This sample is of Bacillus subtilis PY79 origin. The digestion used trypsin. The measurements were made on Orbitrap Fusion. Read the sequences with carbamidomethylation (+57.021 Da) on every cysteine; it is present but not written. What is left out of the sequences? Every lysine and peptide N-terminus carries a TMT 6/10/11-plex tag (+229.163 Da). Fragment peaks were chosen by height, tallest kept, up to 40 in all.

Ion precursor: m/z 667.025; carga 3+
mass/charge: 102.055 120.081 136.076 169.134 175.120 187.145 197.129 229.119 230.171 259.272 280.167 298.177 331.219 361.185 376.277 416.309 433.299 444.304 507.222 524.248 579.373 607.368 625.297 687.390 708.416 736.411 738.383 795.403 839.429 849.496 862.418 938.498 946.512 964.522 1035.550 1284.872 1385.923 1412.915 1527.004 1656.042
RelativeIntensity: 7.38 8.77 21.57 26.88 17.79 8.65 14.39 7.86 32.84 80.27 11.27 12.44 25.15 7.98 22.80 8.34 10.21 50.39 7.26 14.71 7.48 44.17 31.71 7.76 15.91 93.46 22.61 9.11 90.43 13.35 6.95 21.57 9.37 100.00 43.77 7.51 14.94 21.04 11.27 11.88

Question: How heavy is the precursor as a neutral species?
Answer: (m/z − 1.00728) × 3 = 1998.053 Da.

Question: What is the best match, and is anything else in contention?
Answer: TIYELDPVTLTYGER, almost certain, 99%

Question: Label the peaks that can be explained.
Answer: 964.522 -> b6, 736.411 -> b4, 839.429 -> y7, 444.304 -> b2, 607.368 -> b3, 1035.550 -> y9, 230.171 -> cleaved tag, 625.297 -> y5, 169.134 -> int(PV-CO), 331.219 -> b1, 738.383 -> y6, 136.076 -> imm. Y, 938.498 -> y8, 175.120 -> y1, 708.416 -> a4, 524.248 -> y4, 197.129 -> int(PV), 849.496 -> b5, 298.177 -> int(PVT), 280.167 -> int(PVT-H2O), 946.512 -> b6-H2O, 416.309 -> a2, 361.185 -> y3, 229.119 -> int(LD), 579.373 -> a3, 102.055 -> imm. E, 507.222 -> y4-NH3

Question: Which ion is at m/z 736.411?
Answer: The ion b4 gives the peak at m/z 736.411; it corresponds to the first 4 residues (TIYE), charge 1+.

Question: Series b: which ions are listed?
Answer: b1, b2, b3, b4, b5 and b6.